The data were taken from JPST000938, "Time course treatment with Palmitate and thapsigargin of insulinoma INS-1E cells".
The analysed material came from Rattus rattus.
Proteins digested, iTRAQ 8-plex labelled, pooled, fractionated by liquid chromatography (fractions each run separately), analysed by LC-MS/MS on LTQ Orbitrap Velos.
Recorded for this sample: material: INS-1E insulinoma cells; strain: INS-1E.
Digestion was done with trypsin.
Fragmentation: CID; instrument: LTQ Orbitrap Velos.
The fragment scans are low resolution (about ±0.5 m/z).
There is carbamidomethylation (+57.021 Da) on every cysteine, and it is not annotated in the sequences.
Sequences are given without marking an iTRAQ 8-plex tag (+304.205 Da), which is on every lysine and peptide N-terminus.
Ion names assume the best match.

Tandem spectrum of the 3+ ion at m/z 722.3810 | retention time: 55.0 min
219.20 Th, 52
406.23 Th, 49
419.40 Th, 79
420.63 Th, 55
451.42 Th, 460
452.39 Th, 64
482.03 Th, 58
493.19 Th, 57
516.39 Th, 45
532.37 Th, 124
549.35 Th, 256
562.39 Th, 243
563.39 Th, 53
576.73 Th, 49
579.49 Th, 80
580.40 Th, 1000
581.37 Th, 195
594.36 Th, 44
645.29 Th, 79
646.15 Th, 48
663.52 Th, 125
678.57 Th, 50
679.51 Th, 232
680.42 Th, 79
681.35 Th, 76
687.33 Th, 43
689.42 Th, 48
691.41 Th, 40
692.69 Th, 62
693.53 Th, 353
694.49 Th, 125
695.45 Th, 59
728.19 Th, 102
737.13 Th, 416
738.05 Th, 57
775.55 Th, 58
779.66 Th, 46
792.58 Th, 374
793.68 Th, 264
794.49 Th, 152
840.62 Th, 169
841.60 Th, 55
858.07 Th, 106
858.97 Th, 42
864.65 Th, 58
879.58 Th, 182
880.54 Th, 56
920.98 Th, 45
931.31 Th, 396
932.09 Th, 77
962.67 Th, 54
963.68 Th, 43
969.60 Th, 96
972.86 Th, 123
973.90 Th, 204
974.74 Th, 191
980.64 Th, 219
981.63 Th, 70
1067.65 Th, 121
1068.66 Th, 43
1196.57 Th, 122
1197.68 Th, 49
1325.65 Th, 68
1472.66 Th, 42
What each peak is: 419.40 -> b1, 451.42 -> y1, 452.39 -> y1 isotope, 482.03 -> b6-H2O 2+, 532.37 -> b2, 562.39 -> y2-H2O, 580.40 -> y2, 581.37 -> y2 isotope, 663.52 -> b9 2+, 678.57 -> y9-H2O 2+, 679.51 -> b3, 680.42 -> b3 isotope, 693.53 -> y3, 694.49 -> y3 isotope, 728.19 -> b10-H2O 2+, 737.13 -> b10 2+, 775.55 -> b4-NH3, 792.58 -> b4, 840.62 -> y4, 841.60 -> y4 isotope, 858.07 -> b12 2+, 879.58 -> b5, 880.54 -> b5 isotope, 962.67 -> b6-H2O, 969.60 -> y5, 980.64 -> b6, 981.63 -> b6 isotope, 1067.65 -> b7, 1068.66 -> b7 isotope, 1196.57 -> b8, 1197.68 -> b8 isotope, 1325.65 -> b9, 1472.66 -> b10
Matches:
  NLM(+15.99)LSTSEEM(+15.99)IEK - very strong
Calculated monoisotopic mass: 2164.1217 Da; Error: -0.2 ppm; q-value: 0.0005